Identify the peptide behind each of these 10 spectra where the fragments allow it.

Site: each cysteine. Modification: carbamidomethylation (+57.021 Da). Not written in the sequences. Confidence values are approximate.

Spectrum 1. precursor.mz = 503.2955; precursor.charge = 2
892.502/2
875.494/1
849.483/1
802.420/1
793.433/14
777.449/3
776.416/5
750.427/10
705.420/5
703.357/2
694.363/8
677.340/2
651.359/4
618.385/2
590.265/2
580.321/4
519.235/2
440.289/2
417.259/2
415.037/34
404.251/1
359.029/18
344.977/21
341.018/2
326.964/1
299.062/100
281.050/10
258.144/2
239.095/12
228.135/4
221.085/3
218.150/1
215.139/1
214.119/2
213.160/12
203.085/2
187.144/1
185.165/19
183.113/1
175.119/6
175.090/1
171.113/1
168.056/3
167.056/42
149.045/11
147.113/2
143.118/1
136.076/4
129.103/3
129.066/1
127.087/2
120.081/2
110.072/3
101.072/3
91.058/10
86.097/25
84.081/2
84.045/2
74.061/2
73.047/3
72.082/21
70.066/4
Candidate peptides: unassigned
Precursor neutral mass: 1004.576 Da

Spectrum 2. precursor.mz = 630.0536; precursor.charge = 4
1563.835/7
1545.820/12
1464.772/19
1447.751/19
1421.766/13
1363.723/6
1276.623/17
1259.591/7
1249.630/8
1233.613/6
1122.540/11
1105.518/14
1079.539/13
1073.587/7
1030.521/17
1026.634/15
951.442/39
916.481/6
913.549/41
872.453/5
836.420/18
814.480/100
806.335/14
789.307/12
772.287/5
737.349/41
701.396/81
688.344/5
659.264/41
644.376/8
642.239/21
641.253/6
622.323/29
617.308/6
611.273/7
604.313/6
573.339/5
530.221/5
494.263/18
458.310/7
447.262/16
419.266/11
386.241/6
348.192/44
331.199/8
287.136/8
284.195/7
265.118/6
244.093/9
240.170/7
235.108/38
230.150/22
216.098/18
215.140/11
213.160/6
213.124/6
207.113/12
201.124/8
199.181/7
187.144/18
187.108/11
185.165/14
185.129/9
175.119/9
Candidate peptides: not identified
Precursor neutral mass: 2516.185 Da

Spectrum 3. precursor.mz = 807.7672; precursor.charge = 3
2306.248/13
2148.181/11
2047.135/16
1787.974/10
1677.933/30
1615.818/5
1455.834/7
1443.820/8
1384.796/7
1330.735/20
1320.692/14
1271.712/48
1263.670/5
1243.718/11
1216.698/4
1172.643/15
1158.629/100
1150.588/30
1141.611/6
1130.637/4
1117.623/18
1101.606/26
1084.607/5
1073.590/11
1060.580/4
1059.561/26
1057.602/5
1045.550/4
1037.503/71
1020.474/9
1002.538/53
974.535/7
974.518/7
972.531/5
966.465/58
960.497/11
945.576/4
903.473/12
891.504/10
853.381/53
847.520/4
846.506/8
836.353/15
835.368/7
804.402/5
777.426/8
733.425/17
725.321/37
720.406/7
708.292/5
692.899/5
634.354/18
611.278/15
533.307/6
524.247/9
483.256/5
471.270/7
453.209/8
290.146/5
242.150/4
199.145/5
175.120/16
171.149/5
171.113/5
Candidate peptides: no confident match
Precursor neutral mass: 2420.280 Da

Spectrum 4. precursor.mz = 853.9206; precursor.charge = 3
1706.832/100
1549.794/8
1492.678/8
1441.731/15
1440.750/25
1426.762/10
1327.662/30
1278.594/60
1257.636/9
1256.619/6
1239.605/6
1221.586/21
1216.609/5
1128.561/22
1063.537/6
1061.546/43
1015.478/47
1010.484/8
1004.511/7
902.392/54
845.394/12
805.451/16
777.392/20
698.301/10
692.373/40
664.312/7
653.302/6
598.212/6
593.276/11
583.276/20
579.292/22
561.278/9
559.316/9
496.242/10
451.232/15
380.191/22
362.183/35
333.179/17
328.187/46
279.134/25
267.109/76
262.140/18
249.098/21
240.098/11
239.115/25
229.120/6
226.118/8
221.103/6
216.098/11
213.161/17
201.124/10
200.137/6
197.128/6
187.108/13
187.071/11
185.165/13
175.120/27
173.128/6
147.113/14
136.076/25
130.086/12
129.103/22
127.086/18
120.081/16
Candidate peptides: none found
Precursor neutral mass: 2558.740 Da

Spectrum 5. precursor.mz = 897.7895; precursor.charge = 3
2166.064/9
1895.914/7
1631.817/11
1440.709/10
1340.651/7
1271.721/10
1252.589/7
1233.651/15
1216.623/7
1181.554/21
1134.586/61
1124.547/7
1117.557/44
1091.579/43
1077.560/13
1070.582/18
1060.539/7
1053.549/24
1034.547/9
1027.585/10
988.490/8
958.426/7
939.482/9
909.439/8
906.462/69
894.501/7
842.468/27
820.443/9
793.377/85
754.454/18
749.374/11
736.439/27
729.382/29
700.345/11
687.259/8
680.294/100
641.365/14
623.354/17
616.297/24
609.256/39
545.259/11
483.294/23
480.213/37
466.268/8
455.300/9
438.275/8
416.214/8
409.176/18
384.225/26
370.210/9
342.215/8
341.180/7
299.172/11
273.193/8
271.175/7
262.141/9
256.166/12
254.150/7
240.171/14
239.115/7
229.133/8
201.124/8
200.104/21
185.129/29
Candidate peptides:
  QGLALSRSVSESDLNSRDISVSQDK (80%)
Precursor neutral mass: 2690.347 Da
Fragment assignments: [(262.14, "y2"), (271.18, "a3"), (299.17, "b3"), (342.22, "a4"), (370.21, "b4"), (455.30, "a5"), (466.27, "b5-NH3"), (483.29, "b5"), (616.30, "y11-NH3^2"), (1117.56, "y10-NH3"), (1134.59, "y10")]

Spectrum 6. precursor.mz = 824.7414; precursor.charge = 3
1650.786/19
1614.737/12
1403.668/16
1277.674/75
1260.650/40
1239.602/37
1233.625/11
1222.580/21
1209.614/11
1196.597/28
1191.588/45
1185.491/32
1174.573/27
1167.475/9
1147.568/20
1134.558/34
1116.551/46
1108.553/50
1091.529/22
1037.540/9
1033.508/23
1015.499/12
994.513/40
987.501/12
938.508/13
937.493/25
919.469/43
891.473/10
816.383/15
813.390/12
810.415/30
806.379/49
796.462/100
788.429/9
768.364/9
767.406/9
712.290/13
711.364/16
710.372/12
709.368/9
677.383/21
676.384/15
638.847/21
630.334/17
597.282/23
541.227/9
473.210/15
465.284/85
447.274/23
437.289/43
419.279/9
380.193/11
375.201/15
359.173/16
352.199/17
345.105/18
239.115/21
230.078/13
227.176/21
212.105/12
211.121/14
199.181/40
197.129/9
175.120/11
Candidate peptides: no confident match
Precursor neutral mass: 2471.202 Da

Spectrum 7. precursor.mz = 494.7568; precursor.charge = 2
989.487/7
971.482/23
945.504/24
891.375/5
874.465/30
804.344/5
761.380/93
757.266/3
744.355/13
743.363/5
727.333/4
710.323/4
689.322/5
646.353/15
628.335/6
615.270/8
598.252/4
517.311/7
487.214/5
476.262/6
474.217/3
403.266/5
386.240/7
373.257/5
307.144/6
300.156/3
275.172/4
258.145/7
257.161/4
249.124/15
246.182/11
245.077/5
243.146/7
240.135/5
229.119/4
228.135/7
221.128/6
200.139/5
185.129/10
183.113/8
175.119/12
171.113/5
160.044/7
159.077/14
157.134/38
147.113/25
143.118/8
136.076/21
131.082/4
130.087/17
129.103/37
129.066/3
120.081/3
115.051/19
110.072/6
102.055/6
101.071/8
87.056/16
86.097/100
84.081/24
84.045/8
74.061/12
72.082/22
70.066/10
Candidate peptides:
  NIAATGGEAGK (50%)
Precursor neutral mass: 987.499 Da
Fragment assignments: [(74.06, "T immonium"), (84.05, "E-H2O immonium"), (84.08, "K-NH3 immonium"), (86.10, "L/I immonium"), (87.06, "a1"), (102.06, "E immonium"), (129.10, "y1-H2O"), (130.09, "y1-NH3"), (147.11, "y1"), (200.14, "a2"), (228.14, "b2"), (257.16, "y3-H2O"), (258.15, "y3-NH3"), (275.17, "y3"), (744.36, "y9-NH3"), (761.38, "y9"), (874.47, "y10")]

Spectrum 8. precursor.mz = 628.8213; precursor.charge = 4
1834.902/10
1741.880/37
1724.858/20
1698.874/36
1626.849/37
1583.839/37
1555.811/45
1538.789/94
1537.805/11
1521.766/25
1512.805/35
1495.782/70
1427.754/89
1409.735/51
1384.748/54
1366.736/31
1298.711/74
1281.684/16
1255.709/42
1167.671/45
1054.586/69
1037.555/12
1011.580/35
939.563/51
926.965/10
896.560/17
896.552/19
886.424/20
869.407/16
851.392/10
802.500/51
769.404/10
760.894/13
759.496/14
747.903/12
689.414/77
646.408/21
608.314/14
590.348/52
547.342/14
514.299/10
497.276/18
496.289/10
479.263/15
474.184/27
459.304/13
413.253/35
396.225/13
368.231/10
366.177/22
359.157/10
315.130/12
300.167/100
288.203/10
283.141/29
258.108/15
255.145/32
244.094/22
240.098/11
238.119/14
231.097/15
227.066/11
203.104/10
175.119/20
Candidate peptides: no peptide assigned
Precursor neutral mass: 2511.256 Da

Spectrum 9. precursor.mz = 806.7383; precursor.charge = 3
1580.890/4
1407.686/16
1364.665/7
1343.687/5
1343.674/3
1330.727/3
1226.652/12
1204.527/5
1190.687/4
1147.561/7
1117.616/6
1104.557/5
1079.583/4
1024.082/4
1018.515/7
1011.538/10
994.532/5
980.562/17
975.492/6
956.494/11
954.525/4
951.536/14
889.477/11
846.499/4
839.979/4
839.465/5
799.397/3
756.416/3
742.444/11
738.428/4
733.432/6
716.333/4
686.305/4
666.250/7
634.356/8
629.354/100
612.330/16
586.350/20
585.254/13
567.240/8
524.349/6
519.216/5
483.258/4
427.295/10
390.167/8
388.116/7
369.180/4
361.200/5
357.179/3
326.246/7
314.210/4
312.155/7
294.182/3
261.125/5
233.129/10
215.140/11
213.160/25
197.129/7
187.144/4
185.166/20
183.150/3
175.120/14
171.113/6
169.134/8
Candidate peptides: not identified
Precursor neutral mass: 2417.193 Da

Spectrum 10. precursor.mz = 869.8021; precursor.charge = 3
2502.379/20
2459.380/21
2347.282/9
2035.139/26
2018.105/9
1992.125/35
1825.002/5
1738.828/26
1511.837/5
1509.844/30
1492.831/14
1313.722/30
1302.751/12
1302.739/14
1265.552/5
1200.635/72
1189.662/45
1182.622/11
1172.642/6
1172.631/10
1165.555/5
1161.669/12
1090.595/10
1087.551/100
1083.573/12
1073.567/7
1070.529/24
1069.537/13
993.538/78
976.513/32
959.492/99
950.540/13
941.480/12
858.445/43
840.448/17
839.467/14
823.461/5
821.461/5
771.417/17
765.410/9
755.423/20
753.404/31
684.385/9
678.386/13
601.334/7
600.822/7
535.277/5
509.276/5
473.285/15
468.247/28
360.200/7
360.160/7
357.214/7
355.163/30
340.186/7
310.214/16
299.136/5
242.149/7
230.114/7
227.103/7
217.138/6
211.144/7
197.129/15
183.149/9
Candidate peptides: unassigned
Precursor neutral mass: 2606.384 Da

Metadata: Sample species: Enterobacter cloacae. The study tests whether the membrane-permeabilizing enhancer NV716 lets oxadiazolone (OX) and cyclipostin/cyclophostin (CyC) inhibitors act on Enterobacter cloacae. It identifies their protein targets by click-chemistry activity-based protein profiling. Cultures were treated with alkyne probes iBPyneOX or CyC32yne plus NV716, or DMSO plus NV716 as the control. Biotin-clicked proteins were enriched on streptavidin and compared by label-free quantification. Cleaved with trypsin. Instrument for these spectra: Q Exactive Plus. Note that fragments of known charge are reported as if singly charged.